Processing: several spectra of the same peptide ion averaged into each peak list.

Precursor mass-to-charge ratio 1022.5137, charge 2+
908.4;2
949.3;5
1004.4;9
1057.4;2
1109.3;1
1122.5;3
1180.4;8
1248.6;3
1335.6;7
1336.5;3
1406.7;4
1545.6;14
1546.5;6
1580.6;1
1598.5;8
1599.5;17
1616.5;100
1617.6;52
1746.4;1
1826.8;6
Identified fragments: 1248.6 -> y_11 | 1335.6 -> y_12 +S | 1406.7 -> y_13 +A | 1057.4 -> b_10 | 1545.6 -> b_14 | 1616.5 -> b_15 +A | 1826.8 -> b_17 +PL | 1598.5 -> b_15-H2O | 1599.5 -> b_15-NH3 | 1336.5 -> y_12+i | 1546.5 -> b_14+i | 1617.6 -> b_15+i
Possible sequences:
1) Q[-17.0265]LIVSNASC[+57.0215]TTNC[+57.0215]LAPLAK	probable, 90%
Modified residues: cyclisation to pyroglutamate on Q1, carbamidomethylation on C9 and carbamidomethylation on C13
Calculated monoisotopic mass: 2043.0129 Da
Share of listed intensity explained: 88%
Backbone bonds with an ion: 7 of 18

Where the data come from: Sample species: Plasmodium falciparum. Fragment ions were generated by CID. Fragment m/z values are accurate only to about 0.5.